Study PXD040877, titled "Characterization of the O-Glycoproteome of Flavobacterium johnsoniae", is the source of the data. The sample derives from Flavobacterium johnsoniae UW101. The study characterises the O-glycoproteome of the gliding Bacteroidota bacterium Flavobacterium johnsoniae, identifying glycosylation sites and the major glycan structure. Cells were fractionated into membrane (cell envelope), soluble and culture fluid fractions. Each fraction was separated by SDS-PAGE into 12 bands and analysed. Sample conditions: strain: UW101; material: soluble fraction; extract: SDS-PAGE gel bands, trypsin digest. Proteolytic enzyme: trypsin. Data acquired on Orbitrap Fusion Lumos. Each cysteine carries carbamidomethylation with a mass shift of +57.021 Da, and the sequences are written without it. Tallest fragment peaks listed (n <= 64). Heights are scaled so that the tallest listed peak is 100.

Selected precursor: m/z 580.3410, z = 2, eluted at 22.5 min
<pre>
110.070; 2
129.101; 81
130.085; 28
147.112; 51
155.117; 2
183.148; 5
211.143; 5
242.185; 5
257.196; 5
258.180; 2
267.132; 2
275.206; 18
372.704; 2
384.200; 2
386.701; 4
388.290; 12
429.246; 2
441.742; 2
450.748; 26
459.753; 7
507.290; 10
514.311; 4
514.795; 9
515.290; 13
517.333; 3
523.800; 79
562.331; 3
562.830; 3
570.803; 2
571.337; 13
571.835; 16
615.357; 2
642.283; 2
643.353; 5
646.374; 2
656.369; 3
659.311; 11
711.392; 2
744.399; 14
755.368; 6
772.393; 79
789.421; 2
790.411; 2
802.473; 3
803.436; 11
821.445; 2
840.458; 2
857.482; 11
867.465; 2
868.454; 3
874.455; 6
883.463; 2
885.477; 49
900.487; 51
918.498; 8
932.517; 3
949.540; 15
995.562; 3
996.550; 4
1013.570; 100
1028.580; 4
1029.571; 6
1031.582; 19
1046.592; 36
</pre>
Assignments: y1 +K (147.112), y2 +K (275.206), y3 +L (388.290), y4 +E (517.333), y5 +E (646.374), y6 +R (802.473), y7 +F (949.540), y8 +P (1046.592), y8(2+) (523.800), b2 +IP (211.143), b4 +FR (514.311), b5 +E (643.353), b6 +E (772.393), b6(2+) (386.701), b7 +L (885.477), b8 +K (1013.570), b8(2+) (507.290), y1-H2O (129.101), y1-NH3 (130.085), y2-H2O (257.196), y2-NH3 (258.180), y7-NH3 (932.517), y8-H2O (1028.580), y8-NH3 (1029.571), y8-H2O(2+) (514.795), y8-NH3(2+) (515.290), b6-NH3 (755.368), b7-H2O (867.465), b7-NH3 (868.454), b8-H2O (995.562), b8-NH3 (996.550), a2 (183.148), a5 (615.357), a6 (744.399), a7 (857.482), precursor-H2O(2+) (571.337), LK internal (242.185), PFREE internal (659.311), precursor-H2O(2+) 13C (571.835)
Sequence: IPFREELKK
Assignment confidence: firm, 99%
Alternative assignments: none
Modified residues: none; Calculated monoisotopic mass: 1158.6761 Da; Error: -7.4 ppm; Matched intensity: 81%; Backbone bonds with an ion: 8 of 8; Species: Flavobacterium johnsoniae